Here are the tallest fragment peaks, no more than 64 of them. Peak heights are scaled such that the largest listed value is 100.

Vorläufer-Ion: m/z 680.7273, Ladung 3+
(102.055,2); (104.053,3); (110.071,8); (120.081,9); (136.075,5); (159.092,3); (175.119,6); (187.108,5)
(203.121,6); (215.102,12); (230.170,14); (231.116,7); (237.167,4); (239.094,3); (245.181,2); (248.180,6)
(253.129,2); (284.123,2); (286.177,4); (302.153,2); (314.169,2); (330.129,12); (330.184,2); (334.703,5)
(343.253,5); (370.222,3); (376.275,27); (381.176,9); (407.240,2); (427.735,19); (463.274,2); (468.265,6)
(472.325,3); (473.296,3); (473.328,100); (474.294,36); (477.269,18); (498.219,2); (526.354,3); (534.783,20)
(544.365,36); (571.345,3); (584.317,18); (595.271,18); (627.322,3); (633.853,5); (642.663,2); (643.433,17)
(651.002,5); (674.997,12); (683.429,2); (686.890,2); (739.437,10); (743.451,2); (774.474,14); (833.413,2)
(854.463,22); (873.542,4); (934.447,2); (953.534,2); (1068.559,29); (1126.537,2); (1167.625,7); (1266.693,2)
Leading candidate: (tmt)-IMPPADVDVVMVAPK(tmt)
Confidence: almost certain
Mods: a TMT 6/10/11-plex tag on the N-terminus and a TMT 6/10/11-plex tag on K15
Formula: C87[13C]8H160N18[15N]2O24S2
Error: +1.8 ppm
Bonds covered: 14 of 14
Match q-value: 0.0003
Precursor neutral mass: 2039.160 Da
Residues whose order the peaks leave open: none
Ions assigned:
- immonium M, 104.053
- DV-CO internal, 187.108
- VM-CO internal, 203.121
- DV internal, 215.102
- tag ion, 230.170
- VM internal, 231.116
- y(2)++, 237.167
- PAD internal, 284.123
- MVA internal, 302.153
- VDV internal, 314.169
- DVD internal, 330.129
- VVM internal, 330.184
- b(1), 343.253
- y(1), 376.275
- PPAD internal, 381.176
- y(2), 473.328
- b(2), 474.294
- PADVD internal, 498.219
- y(3)-H2O, 526.354
- y(3), 544.365
- b(3), 571.345
- PPADVD internal, 595.271
- y(4), 643.433
- y(11)++, 686.890
- b(5), 739.437
- y(5), 774.474
- b(6), 854.463
- y(6), 873.542
- b(7), 953.534
- b(8), 1068.559
- b(9), 1167.625
- b(10), 1266.693

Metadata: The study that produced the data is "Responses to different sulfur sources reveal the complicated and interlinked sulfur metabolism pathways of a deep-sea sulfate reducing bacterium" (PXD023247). This sample is of Oceanidesulfovibrio marinus origin. Recorded for this sample: run type: fraction series; strain: CS1; material: cells. Digestion: trypsin. Acquisition: HCD on Q Exactive Plus.